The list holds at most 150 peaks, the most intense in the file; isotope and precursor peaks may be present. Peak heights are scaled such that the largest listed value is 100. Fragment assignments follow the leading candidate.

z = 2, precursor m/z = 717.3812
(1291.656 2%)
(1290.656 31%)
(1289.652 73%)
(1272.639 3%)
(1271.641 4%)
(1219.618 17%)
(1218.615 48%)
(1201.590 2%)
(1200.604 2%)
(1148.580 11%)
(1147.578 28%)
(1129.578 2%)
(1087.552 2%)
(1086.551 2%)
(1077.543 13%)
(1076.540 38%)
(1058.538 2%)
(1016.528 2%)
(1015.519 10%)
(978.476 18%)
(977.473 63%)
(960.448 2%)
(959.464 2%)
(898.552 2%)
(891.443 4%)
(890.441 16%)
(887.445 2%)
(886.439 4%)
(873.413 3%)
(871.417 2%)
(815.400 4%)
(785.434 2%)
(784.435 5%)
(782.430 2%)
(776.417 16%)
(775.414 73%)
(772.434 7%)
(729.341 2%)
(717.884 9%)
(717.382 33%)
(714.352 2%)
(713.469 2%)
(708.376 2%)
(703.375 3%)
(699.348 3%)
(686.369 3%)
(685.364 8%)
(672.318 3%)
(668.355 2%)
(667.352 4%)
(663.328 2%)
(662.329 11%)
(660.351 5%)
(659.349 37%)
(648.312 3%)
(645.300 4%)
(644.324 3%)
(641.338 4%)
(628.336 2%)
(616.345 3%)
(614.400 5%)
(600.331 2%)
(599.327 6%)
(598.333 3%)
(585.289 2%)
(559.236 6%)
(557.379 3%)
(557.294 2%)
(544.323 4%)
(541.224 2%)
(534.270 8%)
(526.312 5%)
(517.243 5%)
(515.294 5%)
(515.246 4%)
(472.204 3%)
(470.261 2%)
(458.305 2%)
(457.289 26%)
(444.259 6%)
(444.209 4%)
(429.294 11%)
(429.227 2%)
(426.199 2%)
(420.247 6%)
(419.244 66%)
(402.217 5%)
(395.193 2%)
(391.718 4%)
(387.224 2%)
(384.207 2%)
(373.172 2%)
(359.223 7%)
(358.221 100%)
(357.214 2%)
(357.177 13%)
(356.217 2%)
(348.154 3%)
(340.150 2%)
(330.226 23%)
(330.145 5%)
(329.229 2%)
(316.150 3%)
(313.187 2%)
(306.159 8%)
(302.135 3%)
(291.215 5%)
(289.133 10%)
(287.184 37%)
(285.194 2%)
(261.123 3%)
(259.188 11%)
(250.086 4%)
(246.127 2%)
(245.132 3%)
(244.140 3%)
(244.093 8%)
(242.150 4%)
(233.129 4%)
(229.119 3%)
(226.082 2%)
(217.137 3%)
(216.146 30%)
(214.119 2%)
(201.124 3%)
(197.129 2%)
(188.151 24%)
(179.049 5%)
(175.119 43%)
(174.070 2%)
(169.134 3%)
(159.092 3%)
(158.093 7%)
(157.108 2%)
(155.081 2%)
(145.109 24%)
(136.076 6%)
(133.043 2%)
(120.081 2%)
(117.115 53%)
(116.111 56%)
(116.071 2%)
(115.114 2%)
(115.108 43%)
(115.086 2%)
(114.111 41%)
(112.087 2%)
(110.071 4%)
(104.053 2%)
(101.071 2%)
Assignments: 101.071 (immonium Q), 104.053 (immonium M), 112.087 (immonium R-NH3), 114.111 (reporter ion), 115.108 (reporter ion), 115.114 (reporter ion), 116.111 (reporter ion), 117.115 (reporter ion), 145.109 (cleaved tag), 157.108 (y1-H2O), 158.093 (y1-NH3), 175.119 (y1), 188.151 (a1), 201.124 (int(DI-CO)), 216.146 (b1), 217.137 (int(LM-CO)), 229.119 (int(DI)), 242.150 (int(IQ)), 244.093 (int(QD)), 245.132 (int(LM)), 259.188 (a2), 287.184 (b2), 289.133 (y2-NH3), 302.135 (int(VSD)), 306.159 (y2), 316.150 (int(SDI)), 330.226 (a3), 357.177 (int(DIQ)), 358.221 (b3), 359.223 (b3 isotope), 373.172 (int(AVSD)), 402.217 (y3-NH3), 419.244 (y3), 420.247 (y3 isotope), 429.294 (a4), 444.209 (int(SDIQ)), 457.289 (b4), 470.261 (int(IQDL)), 472.204 (int(DIQD)), 517.243 (y4-NH3), 526.312 (b5-H2O), 534.270 (y4), 544.323 (b5), 641.338 (b6-H2O), 644.324 (y5-H2O), 645.300 (y5-NH3), 659.349 (b6), 660.351 (b6 isotope), 662.329 (y5), 663.328 (y5 isotope), 708.376 (parent-H2O++), 717.382 (parent++), 717.884 (parent++ isotope), 772.434 (b7), 775.414 (y6), 776.417 (y6 isotope), 873.413 (y7-NH3), 890.441 (y7), 891.443 (y7 isotope), 959.464 (y8-H2O), 960.448 (y8-NH3), 977.473 (y8), 978.476 (y8 isotope), 1015.519 (b9), 1016.528 (b9 isotope), 1058.538 (y9-H2O), 1076.540 (y9), 1077.543 (y9 isotope), 1129.578 (y10-H2O), 1147.578 (y10), 1148.580 (y10 isotope), 1200.604 (y11-H2O), 1201.590 (y11-NH3), 1218.615 (y11), 1219.618 (y11 isotope)
Assignment: [+144.1021]-AAAVSDIQDLMR 99%
PTMs: an iTRAQ 4-plex tag on the N-terminus
Molecular formula: C57[13C]3H104N17[15N]O20S
Calculated monoisotopic mass: 1432.7466 Da
Intensity explained: 79%
Protein: 26S proteasome non-ATPase regulatory subunit 9 (Psmd9, Q9CR00)
Taxon: Mus musculus
Measured neutral mass: 1432.748 Da

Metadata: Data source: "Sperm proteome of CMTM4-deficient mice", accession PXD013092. The biological source of the sample is Mus musculus. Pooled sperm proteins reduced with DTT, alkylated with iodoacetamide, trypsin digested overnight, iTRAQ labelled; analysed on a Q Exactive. Sample conditions: material: sperm; itraq mix: Cmtm4 knockout and wild type. Digest: trypsin. MS used: Q Exactive.